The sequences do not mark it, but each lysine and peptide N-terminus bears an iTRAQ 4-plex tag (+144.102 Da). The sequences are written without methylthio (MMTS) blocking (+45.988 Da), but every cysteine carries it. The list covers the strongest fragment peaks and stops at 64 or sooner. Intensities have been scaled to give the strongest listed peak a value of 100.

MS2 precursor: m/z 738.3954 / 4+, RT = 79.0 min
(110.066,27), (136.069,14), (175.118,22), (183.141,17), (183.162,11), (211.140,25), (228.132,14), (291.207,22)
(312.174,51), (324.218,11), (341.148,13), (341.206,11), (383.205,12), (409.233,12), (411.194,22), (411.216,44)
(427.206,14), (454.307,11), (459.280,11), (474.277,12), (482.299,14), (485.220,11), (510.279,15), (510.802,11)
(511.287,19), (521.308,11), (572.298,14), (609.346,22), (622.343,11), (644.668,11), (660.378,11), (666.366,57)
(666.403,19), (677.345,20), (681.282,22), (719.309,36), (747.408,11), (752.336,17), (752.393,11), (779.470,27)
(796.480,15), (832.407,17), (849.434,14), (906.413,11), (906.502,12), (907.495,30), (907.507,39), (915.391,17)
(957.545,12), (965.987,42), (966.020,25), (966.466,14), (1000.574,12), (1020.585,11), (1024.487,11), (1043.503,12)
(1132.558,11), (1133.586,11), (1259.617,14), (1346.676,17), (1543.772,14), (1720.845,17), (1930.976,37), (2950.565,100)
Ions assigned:
y1	175.118
y2	312.174
b2	411.216
y3	427.206
b3	510.279
b8++	510.802
b4	609.346
b5	666.366
y5	719.309
y6	832.407
b7	907.507
y16++	965.987
b8	1020.585
y10	1259.617
y11	1346.676
y14	1720.845
y16	1930.976
p	2950.565
Interpretation: HEVVGLQLPILNM[Oxidation]SSLQVIYEDHR
Est. probability: 99%
Lower-ranked matches: none
Molecular formula: C128[13C]3H212N35[15N]O39S
Calculated mass: 2949.5504 Da
Mass error: +0.7 ppm
Matched intensity: 45%
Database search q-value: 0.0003
Residues whose order the peaks leave open: H1-E2, L6-Q7, P9-I10, L11-M13, S15-V18, Y20-E21

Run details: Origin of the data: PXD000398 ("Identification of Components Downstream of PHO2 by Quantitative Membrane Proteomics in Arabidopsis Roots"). Species sampled: Arabidopsis thaliana. Conditions of this sample: material: root; fraction: SCX fraction 48. Digest: trypsin. Acquisition was done on TripleTOF 5600.